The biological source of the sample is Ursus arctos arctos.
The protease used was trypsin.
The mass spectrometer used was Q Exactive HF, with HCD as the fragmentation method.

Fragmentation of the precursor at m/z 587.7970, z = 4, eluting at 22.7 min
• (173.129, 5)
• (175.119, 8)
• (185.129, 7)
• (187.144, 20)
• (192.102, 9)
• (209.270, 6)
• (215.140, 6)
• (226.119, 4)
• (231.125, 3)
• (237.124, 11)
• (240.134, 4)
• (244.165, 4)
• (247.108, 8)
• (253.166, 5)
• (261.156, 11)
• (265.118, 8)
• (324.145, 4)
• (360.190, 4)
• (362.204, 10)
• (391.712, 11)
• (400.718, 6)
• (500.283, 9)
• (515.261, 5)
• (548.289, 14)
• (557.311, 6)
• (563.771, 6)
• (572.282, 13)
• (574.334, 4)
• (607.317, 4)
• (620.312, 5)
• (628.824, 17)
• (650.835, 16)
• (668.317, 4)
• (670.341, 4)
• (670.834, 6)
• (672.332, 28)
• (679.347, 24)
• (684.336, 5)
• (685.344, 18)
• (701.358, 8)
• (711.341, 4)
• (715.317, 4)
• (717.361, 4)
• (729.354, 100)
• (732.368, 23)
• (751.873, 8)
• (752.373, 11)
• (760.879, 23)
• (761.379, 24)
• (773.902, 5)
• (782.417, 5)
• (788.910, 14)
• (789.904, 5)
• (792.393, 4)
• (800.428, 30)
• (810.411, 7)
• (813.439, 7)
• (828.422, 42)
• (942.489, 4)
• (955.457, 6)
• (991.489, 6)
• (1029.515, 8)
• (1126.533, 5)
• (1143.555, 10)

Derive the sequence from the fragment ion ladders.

The precursor at m/z 587.7970, charge 4+, has a neutral mass of 2347.159 Da.

y series, read from the C-terminus, beginning at water plus a proton (19.018):
y2 261.156: +242.138 = a gap that may be E + L/I, or K + N (this step gives no order)
y3 362.204: +101.048 = T
y4 548.289: +186.085 = W
y5 685.344: +137.055 = H
y6 813.439: +128.095 = K
y7 942.489: +129.050 = E
y8 1029.515: +87.026 = S
y9 1143.555: +114.040 = N
Remainder from the last y ion to MH+: 1204.61 = a gap of unknown composition

b ladder from the N-terminus, baseline proton = 1.007:
b? 500.283: +499.276 = a gap of unknown composition
b? 557.311: +57.028 = G
b? 672.332: +115.021 = D
b? 729.354: +57.022 = G
b? 828.422: +99.068 = V
b? 991.489: +163.067 = Y

Joining the ladders at b 991.489 and y 1143.555: 214.13 = a gap that may be L/I + T (this step gives no order)

From these steps alone: (499.276 Da)GDGVY(214.13 Da)NSEKHWT(242.138 Da).

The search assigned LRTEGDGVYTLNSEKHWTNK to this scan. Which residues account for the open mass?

Gap 499.276 -> LRTE (499.275)
Gap 214.13 -> TL (214.132)
Gap 242.138 -> NK (242.138)
Its calculated mass is 2347.156 Da, and the precursor gives 2347.159.

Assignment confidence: 99%
Peaks accounted for: 261.156 y(2); 362.204 y(3); 548.289 y(4); 685.344 y(5); 813.439 y(6); 942.489 y(7); 1029.515 y(8); 515.261 y(8)++; 1143.555 y(9); 572.282 y(9)++; 628.824 y(10)++; 679.347 y(11)++; 760.879 y(12)++; 810.411 y(13)++; 500.283 b(4); 557.311 b(5); 672.332 b(6); 729.354 b(7); 828.422 b(8); 991.489 b(9); 668.317 y(5)-NH3; 1126.533 y(9)-NH3; 563.771 y(9)-NH3++; 620.312 y(10)-NH3++; 670.341 y(11)-H2O++; 670.834 y(11)-NH3++; 751.873 y(12)-H2O++; 752.373 y(12)-NH3++; 253.166 b(2)-NH3; 711.341 b(7)-H2O; 701.358 a(7); 800.428 a(8); 187.144 int. TL-CO; 215.140 int. TL; 237.124 int. YT-CO; 247.108 int. YT-H2O; 265.118 int. YT; 324.145 int. HW; 761.379 y(12)++ 13C